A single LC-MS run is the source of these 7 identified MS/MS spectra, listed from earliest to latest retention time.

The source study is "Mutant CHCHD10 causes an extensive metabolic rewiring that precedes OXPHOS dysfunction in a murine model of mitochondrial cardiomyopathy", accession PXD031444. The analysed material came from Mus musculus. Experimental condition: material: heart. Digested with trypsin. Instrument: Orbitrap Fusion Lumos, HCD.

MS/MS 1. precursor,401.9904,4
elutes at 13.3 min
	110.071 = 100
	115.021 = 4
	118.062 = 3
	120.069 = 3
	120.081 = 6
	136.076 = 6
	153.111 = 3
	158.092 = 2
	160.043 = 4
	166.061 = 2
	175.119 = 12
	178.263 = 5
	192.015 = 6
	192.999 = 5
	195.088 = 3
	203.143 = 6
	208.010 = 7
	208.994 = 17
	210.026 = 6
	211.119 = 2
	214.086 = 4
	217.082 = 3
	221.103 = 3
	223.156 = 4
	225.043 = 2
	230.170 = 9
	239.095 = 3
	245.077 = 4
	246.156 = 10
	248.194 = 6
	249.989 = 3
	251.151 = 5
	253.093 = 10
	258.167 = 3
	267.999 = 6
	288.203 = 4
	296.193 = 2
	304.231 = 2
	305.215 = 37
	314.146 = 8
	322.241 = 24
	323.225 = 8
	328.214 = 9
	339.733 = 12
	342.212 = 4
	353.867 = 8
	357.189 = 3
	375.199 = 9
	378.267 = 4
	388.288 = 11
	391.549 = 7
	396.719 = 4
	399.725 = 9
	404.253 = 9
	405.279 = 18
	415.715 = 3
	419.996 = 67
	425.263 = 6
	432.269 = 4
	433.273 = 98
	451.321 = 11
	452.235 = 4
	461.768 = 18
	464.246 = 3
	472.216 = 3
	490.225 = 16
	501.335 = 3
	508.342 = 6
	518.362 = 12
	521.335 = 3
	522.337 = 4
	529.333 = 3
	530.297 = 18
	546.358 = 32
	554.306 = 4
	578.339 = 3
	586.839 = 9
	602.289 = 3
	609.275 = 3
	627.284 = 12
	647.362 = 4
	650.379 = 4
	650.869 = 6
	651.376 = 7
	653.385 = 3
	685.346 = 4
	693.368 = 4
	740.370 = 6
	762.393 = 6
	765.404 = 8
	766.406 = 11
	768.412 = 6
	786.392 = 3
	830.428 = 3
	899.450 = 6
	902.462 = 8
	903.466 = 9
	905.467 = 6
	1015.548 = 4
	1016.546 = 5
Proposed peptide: [+304.2071]-QLHDEARK[+304.2071]
Chance of being right: 99%
Chemical formula: C57[13C]14H119N17[15N]4O20; Error: +2.1 ppm
Interpreted peaks: 451.321 (y1) | 203.143 (y2+++) | 339.733 (y3++) | 404.253 (y4++) | 461.768 (y5++) | 530.297 (y6++) | 353.867 (y6+++) | 586.839 (y7++) | 433.273 (b1) | 546.358 (b2) | 342.212 (b3++) | 399.725 (b4++) | 464.246 (b5++) | 529.333 (b2-NH3) | 405.279 (a1) | 518.362 (a2) | 357.189 (internal EAR) | 472.216 (internal DEAR) | 110.071 (imm. H) | 305.215 (cleaved tag)

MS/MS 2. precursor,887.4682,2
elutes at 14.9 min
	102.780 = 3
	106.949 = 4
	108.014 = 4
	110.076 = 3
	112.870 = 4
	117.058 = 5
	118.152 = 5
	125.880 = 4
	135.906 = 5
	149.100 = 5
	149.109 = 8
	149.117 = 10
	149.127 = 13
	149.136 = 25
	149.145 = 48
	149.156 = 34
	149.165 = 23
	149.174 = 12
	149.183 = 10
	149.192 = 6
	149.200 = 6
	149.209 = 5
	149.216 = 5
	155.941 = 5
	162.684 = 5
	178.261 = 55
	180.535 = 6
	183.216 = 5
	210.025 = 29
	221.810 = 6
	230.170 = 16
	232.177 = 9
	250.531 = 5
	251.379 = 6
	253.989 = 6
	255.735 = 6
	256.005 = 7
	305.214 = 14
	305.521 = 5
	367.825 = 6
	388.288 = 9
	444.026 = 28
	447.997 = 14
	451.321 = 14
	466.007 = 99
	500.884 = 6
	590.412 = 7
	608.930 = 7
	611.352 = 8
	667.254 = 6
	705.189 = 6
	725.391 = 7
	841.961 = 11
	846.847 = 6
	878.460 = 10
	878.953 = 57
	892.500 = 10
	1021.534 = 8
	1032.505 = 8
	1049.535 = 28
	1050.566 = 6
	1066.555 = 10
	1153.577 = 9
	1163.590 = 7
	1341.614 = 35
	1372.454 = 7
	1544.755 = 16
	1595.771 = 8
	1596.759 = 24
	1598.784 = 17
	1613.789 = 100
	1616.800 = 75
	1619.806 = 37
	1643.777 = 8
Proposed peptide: [+304.2071]-C[+57.0215]REVAENC[+57.0215]K[+304.2071]
Chance of being right: 90%
Chemical formula: C60[13C]14H126N18[15N]4O23S2; Error: +3.4 ppm
Interpreted peaks: 451.321 (y1) | 611.352 (y2) | 725.391 (y3) | 1153.577 (y7) | 1049.535 (b6) | 1163.590 (b7) | 1032.505 (b6-NH3) | 878.460 (prec-H2O++) | 878.953 (prec-NH3++) | 305.214 (cleaved tag)

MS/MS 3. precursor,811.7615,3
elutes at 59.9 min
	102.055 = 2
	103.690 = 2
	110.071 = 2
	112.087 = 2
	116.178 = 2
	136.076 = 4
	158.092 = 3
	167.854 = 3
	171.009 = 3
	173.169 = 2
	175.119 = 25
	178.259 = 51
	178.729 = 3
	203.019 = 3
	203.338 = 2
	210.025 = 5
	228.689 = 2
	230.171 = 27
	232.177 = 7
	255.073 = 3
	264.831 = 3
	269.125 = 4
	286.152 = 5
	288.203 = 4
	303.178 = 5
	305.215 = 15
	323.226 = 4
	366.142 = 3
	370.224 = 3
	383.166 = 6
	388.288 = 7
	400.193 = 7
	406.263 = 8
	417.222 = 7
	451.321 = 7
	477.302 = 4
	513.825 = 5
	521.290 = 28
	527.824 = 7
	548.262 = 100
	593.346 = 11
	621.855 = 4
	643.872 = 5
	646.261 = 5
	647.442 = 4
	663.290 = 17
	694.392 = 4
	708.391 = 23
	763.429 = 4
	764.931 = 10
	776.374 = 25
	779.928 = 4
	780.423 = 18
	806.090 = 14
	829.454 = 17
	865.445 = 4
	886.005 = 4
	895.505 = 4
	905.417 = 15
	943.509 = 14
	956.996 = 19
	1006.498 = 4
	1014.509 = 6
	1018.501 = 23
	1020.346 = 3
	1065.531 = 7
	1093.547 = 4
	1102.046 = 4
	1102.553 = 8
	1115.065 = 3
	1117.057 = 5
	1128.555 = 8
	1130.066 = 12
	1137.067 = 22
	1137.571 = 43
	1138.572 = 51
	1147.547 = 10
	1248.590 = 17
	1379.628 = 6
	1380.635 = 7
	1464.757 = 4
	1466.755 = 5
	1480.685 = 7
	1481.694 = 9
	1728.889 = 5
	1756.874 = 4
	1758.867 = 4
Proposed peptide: [+304.2071]-TDK[+304.2071]TMTELEIDMNQR
Chance of being right: 99%
Chemical formula: C89[13C]14H175N23[15N]4O35S2; Error: +3.7 ppm
Interpreted peaks: 175.119 (y1) | 303.178 (y2) | 417.222 (y3) | 548.262 (y4) | 663.290 (y5) | 776.374 (y6) | 905.417 (y7) | 1018.501 (y8) | 1147.547 (y9) | 1248.590 (y10) | 1379.628 (y11) | 1480.685 (y12) | 956.996 (y13++) | 1014.509 (y14++) | 406.263 (b1) | 521.290 (b2) | 477.302 (b3++) | 527.824 (b4++) | 593.346 (b5++) | 643.872 (b6++) | 708.391 (b7++) | 764.931 (b8++) | 829.454 (b9++) | 943.509 (b11++) | 158.092 (y1-NH3) | 286.152 (y2-NH3) | 400.193 (y3-NH3) | 646.261 (y5-NH3) | 806.090 (prec-NH3+++) | 780.423 (internal DK[+304.2071]TM) | 102.055 (imm. E) | 112.087 (imm. R-NH3) | 305.215 (cleaved tag) | 1380.635 (y11 isotope) | 1481.694 (y12 isotope)

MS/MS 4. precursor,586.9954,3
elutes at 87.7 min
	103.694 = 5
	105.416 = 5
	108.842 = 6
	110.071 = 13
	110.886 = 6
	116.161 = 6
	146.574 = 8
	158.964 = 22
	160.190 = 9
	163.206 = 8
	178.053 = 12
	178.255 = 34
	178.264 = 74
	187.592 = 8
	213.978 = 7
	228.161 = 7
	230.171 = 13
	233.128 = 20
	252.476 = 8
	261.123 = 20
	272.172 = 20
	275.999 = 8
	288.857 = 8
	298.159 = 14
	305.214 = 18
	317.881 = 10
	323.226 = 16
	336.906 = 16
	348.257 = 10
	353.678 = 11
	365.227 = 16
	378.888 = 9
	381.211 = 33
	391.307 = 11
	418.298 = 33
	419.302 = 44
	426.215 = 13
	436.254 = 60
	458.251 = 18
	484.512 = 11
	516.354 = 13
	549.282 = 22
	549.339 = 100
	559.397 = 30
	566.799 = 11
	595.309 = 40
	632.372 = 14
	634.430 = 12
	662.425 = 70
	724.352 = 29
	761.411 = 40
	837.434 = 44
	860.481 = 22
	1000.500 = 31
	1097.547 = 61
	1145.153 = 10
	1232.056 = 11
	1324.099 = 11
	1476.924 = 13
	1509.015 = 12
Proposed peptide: [+304.2071]-MLIPYIEHWPR
Chance of being right: 99%
Chemical formula: C78[13C]7H128N18[15N]2O18S; Error: +1.8 ppm
Interpreted peaks: 272.172 (y2) | 458.251 (y3) | 595.309 (y4) | 298.159 (y4++) | 724.352 (y5) | 837.434 (y6) | 1000.500 (y7) | 1097.547 (y8) | 549.282 (y8++) | 436.254 (b1) | 549.339 (b2) | 662.425 (b3) | 353.678 (y5-H2O++) | 634.430 (a3) | 233.128 (internal PY-CO) | 261.123 (internal PY) | 110.071 (imm. H) | 305.214 (cleaved tag)

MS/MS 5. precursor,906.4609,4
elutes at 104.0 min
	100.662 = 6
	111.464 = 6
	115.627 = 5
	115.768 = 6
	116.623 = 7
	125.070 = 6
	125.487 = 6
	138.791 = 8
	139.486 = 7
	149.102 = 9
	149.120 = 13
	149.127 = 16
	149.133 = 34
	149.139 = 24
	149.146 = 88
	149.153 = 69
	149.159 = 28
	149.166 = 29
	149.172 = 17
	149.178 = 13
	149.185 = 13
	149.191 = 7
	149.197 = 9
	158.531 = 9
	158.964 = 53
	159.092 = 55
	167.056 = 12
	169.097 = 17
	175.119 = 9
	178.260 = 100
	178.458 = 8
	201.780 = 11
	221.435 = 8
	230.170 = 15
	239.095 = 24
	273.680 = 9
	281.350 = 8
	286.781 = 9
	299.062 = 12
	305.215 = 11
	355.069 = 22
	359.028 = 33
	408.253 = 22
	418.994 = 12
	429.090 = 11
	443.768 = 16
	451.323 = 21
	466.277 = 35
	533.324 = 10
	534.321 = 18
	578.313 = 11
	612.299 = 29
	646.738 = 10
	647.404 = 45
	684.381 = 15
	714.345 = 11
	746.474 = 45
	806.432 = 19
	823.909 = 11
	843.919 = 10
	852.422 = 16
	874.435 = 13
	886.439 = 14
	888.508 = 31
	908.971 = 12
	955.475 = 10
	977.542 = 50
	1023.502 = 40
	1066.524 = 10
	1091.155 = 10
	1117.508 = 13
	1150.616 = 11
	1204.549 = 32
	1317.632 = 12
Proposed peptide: [+304.2071]-GATLVC[+57.0215]AWAEEGADALGPDGQLLHSDAFPPPR
Chance of being right: 90%
Chemical formula: C154[13C]7H245N41[15N]2O50S; Error: +8.2 ppm
Interpreted peaks: 175.119 (y1) | 466.277 (y4) | 684.381 (y6) | 886.439 (y8) | 1023.502 (y9) | 852.422 (y16++) | 908.971 (y17++) | 534.321 (b3) | 647.404 (b4) | 746.474 (b5) | 977.542 (b7) | 843.919 (y16-NH3++) | 159.092 (imm. W) | 305.215 (cleaved tag)

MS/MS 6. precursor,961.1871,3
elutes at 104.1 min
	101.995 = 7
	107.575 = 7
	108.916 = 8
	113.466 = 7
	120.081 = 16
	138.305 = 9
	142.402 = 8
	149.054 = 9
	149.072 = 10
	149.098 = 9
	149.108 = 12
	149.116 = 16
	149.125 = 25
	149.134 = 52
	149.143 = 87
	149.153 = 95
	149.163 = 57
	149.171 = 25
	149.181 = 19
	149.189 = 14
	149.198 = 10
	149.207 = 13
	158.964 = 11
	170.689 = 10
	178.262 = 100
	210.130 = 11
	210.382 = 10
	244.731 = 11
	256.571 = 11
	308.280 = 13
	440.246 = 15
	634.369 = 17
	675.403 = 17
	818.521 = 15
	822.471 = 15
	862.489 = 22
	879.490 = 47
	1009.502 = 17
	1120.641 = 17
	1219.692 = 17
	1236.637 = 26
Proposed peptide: [+304.2071]-ELGAFGLQVPSELGGLGLSNTQYAR
Chance of being right: 90%
Chemical formula: C122[13C]7H206N32[15N]2O40; Error: +3.1 ppm
Interpreted peaks: 1009.502 (y9) | 1236.637 (y12) | 675.403 (b4) | 822.471 (b5) | 879.490 (b6) | 1120.641 (b8) | 1219.692 (b9) | 120.081 (imm. F)

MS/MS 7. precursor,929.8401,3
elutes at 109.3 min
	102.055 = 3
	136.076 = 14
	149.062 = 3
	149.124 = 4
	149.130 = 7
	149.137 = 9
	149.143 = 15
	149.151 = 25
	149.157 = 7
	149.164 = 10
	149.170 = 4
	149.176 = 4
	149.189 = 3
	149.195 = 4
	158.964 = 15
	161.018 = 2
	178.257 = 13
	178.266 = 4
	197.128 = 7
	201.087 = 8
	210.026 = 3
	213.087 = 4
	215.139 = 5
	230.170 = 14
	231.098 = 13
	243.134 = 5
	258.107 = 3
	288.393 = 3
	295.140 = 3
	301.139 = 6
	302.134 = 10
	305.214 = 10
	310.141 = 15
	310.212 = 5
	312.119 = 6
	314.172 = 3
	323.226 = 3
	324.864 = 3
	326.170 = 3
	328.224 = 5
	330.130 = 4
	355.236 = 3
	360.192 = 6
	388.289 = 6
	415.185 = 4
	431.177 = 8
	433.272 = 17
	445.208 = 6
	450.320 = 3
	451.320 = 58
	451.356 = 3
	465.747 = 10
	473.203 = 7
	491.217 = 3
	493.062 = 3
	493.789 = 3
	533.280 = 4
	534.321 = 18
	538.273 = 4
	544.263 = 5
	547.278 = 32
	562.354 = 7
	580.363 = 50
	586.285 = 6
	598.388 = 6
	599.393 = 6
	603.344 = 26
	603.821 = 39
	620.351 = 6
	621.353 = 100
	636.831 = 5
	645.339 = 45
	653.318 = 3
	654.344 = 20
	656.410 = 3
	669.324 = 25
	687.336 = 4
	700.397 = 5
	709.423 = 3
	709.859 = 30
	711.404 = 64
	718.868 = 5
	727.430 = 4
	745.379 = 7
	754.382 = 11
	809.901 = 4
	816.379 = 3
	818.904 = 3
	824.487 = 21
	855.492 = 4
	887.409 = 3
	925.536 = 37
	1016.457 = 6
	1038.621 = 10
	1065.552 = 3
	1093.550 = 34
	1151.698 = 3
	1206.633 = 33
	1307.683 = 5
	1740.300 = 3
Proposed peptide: [+304.2071]-QTSPPDYLTEAELITLMEK[+304.2071]
Chance of being right: 99%
Chemical formula: C112[13C]14H205N23[15N]4O40S; Error: +2.7 ppm
Interpreted peaks: 451.320 (y1) | 580.363 (y2) | 711.404 (y3) | 824.487 (y4) | 925.536 (y5) | 1038.621 (y6) | 1151.698 (y7) | 433.272 (b1) | 534.321 (b2) | 621.353 (b3) | 1093.550 (b7) | 1206.633 (b8) | 1307.683 (b9) | 562.354 (y2-H2O) | 603.344 (b3-H2O) | 700.397 (b4-H2O) | 1065.552 (a7) | 197.128 (internal LT-H2O) | 201.087 (internal EA) | 213.087 (internal PD) | 215.139 (internal LT) | 231.098 (internal TE) | 243.134 (internal EL) | 302.134 (internal TEA) | 310.141 (internal PPD) | 310.212 (internal LIT-H2O) | 312.119 (internal EAE-H2O) | 314.172 (internal AEL) | 328.224 (internal LIT) | 330.130 (internal EAE) | 431.177 (internal TEAE) | 473.203 (internal PPDY) | 586.285 (internal PPDYL) | 687.336 (internal PPDYLT) | 102.055 (imm. E) | 136.076 (imm. Y) | 305.214 (cleaved tag)